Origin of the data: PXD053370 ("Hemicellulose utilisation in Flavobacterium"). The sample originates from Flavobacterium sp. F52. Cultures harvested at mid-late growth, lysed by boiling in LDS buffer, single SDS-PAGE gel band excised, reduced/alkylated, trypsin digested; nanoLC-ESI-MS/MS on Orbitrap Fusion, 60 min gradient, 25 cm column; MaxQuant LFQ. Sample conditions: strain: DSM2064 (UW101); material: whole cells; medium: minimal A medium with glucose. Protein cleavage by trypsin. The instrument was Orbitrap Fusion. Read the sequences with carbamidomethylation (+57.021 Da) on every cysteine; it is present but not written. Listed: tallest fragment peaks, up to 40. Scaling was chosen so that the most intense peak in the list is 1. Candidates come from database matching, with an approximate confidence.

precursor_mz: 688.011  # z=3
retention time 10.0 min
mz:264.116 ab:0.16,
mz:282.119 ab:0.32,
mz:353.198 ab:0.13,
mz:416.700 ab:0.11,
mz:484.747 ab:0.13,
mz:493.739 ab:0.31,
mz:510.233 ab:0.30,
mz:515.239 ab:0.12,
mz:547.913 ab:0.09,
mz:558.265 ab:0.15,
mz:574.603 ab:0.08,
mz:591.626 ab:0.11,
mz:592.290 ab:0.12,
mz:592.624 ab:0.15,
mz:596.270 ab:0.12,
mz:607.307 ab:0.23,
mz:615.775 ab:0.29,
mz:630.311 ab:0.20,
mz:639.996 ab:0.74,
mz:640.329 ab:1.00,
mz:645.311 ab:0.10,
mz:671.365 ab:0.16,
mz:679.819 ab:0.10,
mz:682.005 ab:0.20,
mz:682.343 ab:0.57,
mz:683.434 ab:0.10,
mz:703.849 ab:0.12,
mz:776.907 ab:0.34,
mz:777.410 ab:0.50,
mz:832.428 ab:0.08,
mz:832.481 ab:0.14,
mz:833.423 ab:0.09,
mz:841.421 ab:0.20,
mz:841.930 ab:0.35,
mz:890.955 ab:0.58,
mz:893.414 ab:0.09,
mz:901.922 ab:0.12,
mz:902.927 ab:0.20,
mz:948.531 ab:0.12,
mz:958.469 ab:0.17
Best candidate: SGHVEPNKHEDKNSGSVLK, probability 0.99
Molecular formula: C86H140N28O31
Matched intensity: 78%
Bond coverage: 12 of 18
Precursor neutral mass: 2061.011 Da
Residues the ladder does not order: S1-G2, P6-N7, N13-V17
Assignments: b3 = 282.119, b8-NH3(2+) = 416.700, b9-H2O(2+) = 484.747, b9(2+) = 493.739, b5 = 510.233, b10(2+) = 558.265, y11(2+) = 607.307, b11(2+) = 615.775, y17(3+) = 639.996, y17(3+) 13C = 640.329, y12(2+) = 671.365, b12(2+) = 679.819, precursor-H2O(3+) = 682.005, precursor-NH3(3+) = 682.343, y14(2+) = 776.907, y14(2+) 13C = 777.410, y15-H2O(2+) = 832.428, y8 = 832.481, y15(2+) = 841.421, y15(2+) 13C = 841.930, y16(2+) = 890.955, b17-NH3(2+) = 893.414, b17(2+) = 901.922, b18(2+) = 958.469